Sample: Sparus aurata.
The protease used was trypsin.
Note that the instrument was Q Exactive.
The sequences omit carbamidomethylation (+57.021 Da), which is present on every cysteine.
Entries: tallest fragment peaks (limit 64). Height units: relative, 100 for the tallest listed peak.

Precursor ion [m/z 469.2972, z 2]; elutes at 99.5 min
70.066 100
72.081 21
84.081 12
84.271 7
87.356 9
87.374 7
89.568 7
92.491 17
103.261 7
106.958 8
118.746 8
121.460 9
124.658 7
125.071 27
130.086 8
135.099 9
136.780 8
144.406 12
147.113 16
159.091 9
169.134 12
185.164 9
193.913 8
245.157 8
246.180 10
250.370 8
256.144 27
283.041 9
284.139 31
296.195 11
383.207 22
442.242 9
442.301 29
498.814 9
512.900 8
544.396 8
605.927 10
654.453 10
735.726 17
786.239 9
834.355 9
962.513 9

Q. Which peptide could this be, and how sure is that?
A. PWVLPVVK, 98%

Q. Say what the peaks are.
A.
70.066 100 imm(P)
72.081 21 imm(V)
84.081 12 imm(K-NH3)
84.271 7 ?
87.356 9 ?
87.374 7 ?
89.568 7 ?
92.491 17 ?
103.261 7 ?
106.958 8 ?
118.746 8 ?
121.460 9 ?
124.658 7 ?
125.071 27 ?
130.086 8 y1-NH3
135.099 9 ?
136.780 8 ?
144.406 12 ?
147.113 16 y1
159.091 9 imm(W)
169.134 12 ?
185.164 9 ?
193.913 8 ?
245.157 8 ?
246.180 10 y2
250.370 8 ?
256.144 27 a2
283.041 9 ?
284.139 31 b2
296.195 11 int(PVV)
383.207 22 b3
442.242 9 ?
442.301 29 y4
498.814 9 ?
512.900 8 ?
544.396 8 ?
605.927 10 ?
654.453 10 y6
735.726 17 ?
786.239 9 ?
834.355 9 ?
962.513 9 ?

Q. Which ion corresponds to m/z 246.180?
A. You are looking at y2 at m/z 246.180, which corresponds to the last 2 residues (VK), charge 1+.

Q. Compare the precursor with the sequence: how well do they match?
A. We calculate m/z 469.2971, so the error is +0.2 ppm.

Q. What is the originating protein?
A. Aspartate aminotransferase (GOT1, A0A671WT87), residues 49 to 56.

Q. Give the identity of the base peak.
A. Ion: imm(P). m/z: 70.066. Corresponds to the immonium ion of proline.